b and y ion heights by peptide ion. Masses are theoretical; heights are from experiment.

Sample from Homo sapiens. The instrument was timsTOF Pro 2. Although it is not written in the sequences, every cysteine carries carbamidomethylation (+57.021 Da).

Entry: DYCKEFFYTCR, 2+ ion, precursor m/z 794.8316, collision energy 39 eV
279.098 42 <b2+>
335.150 9 <y2+>
436.197 89 <y3+>
439.128 37 <b3+>
567.223 23 <b4+>
599.261 71 <y4+>
696.266 47 <b5+>
746.329 100 <y5+>
843.334 53 <b6+>
893.397 61 <y6+>
990.403 10 <b7+>
1022.440 86 <y7+>
1150.535 61 <y8+>
1153.466 32 <b8+>
1310.566 48 <y9+>
1414.544 24 <b10+>

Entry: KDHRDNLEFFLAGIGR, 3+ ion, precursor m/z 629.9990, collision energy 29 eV
402.246 30 <y4+>
440.225 13 <b7++>
440.756 48 <y8++>
473.283 52 <y5+>
504.746 100 <b8++>
578.281 36 <b9++>
586.367 62 <y6+>
651.815 57 <b10++>
652.316 23 <b5+>
733.436 28 <y7+>
743.875 18 <b12++>
766.359 15 <b6+>
822.934 7 <y14++>
880.447 17 <y15++>
880.504 28 <y8+>
1008.486 14 <b8+>
1009.547 31 <y9+>
1155.554 7 <b9+>
1302.623 40 <b10+>
1415.707 8 <b11+>

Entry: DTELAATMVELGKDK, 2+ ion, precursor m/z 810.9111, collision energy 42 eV
262.140 33 <y2+>
346.124 100 <b3+>
390.235 14 <y3+>
447.256 18 <y4+>
459.209 37 <b4+>
530.246 38 <b5+>
560.340 7 <y5+>
601.283 35 <b6+>
689.383 43 <y6+>
702.330 27 <b7+>
788.451 58 <y7+>
919.492 31 <y8+>
932.439 35 <b9+>
1020.539 62 <y9+>
1091.577 24 <y10+>
1162.614 37 <y11+>
1275.698 8 <y12+>

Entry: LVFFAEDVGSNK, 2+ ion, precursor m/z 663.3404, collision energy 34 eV
261.156 38 <y2+>
360.228 49 <b3+>
405.209 18 <y4+>
504.278 100 <y5+>
619.305 31 <y6+>
748.347 35 <y7+>
819.384 8 <y8+>
822.403 8 <b7+>
966.453 51 <y9+>
1113.521 50 <y10+>

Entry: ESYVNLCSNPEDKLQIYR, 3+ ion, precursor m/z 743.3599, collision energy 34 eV
338.182 100 <y2+>
380.145 80 <b3+>
479.214 60 <b4+>
579.325 17 <y4+>
581.317 63 <y9++>
593.257 17 <b5+>
638.338 39 <y10++>
681.854 87 <y11++>
692.409 64 <y5+>
706.341 97 <b6+>
761.870 70 <y12++>
818.412 87 <y13++>
820.504 14 <y6+>
875.433 47 <y14++>
924.967 30 <y15++>
1006.499 100 <y16++>
1161.626 16 <y9+>
1362.701 30 <y11+>

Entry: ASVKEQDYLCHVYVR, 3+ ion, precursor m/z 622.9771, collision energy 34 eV
274.187 17 <y2+>
337.193 76 <y5++>
379.688 48 <b7++>
417.208 57 <y6++>
437.251 70 <y3+>
473.750 17 <y7++>
515.282 8 <b5+>
536.319 100 <y4+>
555.282 34 <y8++>
612.795 37 <y9++>
643.341 48 <b6+>
666.306 18 <b11++>
673.378 78 <y5+>
676.824 25 <y10++>
741.346 48 <y11++>
758.368 31 <b7+>
797.372 20 <b13++>
805.393 66 <y12++>
833.409 7 <y6+>
946.493 30 <y7+>
1224.583 24 <y9+>
1352.642 35 <y10+>

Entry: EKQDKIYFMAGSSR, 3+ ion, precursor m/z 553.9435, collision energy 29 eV
406.204 43 <y4+>
477.242 45 <y5+>
516.253 100 <y9++>
755.350 100 <y7+>
918.414 72 <y8+>

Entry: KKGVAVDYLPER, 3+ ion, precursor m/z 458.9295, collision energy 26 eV
304.162 18 <y2+>
349.713 23 <b7++>
401.214 100 <y3+>
413.287 18 <b4+>
484.324 41 <b5+>
514.298 30 <y4+>
531.285 9 <y9++>
583.393 12 <b6+>
677.362 42 <y5+>
698.420 43 <b7+>
792.389 38 <y6+>
861.483 46 <b8+>
891.457 6 <y7+>
974.567 5 <b9+>

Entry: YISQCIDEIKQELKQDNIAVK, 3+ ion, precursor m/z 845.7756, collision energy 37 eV
246.181 12 <y2+>
277.155 76 <b2+>
317.218 40 <y3+>
364.187 22 <b3+>
458.267 18 <y8++>
514.809 25 <y9++>
544.345 43 <y5+>
643.359 19 <y11++>
652.276 8 <b5+>
659.372 18 <y6+>
707.407 18 <y12++>
763.949 31 <y13++>
765.360 18 <b6+>
787.431 11 <y7+>
880.387 8 <b7+>
885.983 21 <y15++>
942.525 42 <y16++>
1009.430 18 <b8+>
1022.541 100 <y17++>
1028.610 18 <y9+>
1110.054 9 <b18++>
1122.514 40 <b9+>
1130.086 50 <y19++>
1145.573 38 <b19++>
1157.652 18 <y10+>
1186.628 10 <y20++>
1378.667 8 <b11+>
1413.806 9 <y12+>

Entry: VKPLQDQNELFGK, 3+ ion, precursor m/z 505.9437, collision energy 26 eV
341.200 92 <b6++>
351.203 90 <y3+>
354.190 17 <y6++>
464.287 86 <y4+>
583.314 57 <b10++>
596.304 37 <y10++>
644.830 100 <y11++>
681.393 12 <b6+>
707.372 13 <y6+>
708.878 58 <y12++>
923.495 13 <b8+>
950.458 66 <y8+>
1078.516 13 <y9+>
1191.600 13 <y10+>